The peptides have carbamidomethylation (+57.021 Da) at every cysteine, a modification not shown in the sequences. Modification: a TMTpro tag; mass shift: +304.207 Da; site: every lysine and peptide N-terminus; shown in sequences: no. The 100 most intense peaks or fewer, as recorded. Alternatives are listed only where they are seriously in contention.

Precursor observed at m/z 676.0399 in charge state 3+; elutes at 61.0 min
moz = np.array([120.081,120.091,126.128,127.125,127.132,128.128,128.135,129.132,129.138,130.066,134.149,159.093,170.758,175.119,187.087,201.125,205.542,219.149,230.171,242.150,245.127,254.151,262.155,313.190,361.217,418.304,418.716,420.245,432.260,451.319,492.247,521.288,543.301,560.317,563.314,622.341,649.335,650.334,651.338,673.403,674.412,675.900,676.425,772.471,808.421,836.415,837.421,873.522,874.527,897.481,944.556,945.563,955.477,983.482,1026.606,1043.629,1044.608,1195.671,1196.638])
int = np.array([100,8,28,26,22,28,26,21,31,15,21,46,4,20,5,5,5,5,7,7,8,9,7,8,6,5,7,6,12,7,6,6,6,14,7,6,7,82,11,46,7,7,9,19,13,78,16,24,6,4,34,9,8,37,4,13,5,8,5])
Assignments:
y1 +R 175.119
y2 +S 262.155
y3 +V 361.217
y4 +A 432.260
y5 +Q 560.317
y6 +L 673.403
y7 +V 772.471
y8 +T 873.522
y9 +A 944.556
y10 +V 1043.629
b1 +D 420.245
b2 +T 521.288
b3 +E 650.334
b4 +W 836.415
b5 +F 983.482
y2-NH3 245.127
y10-NH3 1026.606
a3 622.341
a4 808.421
int(TV) 201.125
int(LQ) 242.150
int(LQA) 313.190
immonium F 120.081
immonium W 159.093
reporter ion 126.128
reporter ion 127.125
reporter ion 127.132
reporter ion 128.128
reporter ion 128.135
reporter ion 129.132
reporter ion 129.138
reporter ion 134.149
b3 isotope 651.338
y6 isotope 674.412
b4 isotope 837.421
y8 isotope 874.527
y9 isotope 945.563
Likeliest peptide: DTEWFVATVLQAVSR
ID confidence: almost certain
Monoisotopic mass: 2025.0856 Da | Intensity explained: 85% | From protein: Integrator complex assembly factor BRAT1 (Brat1, Q8C3R1) | Location: 631-645 | Measured neutral mass: 2025.098 Da | Order not shown by the fragments: none

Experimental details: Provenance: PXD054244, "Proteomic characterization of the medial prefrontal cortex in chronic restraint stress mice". The sample was sourced from Mus musculus. Sample details: material: medial prefrontal cortex. The peptides come from proteins digested with trypsin. Note that the instrument was Orbitrap Fusion Lumos.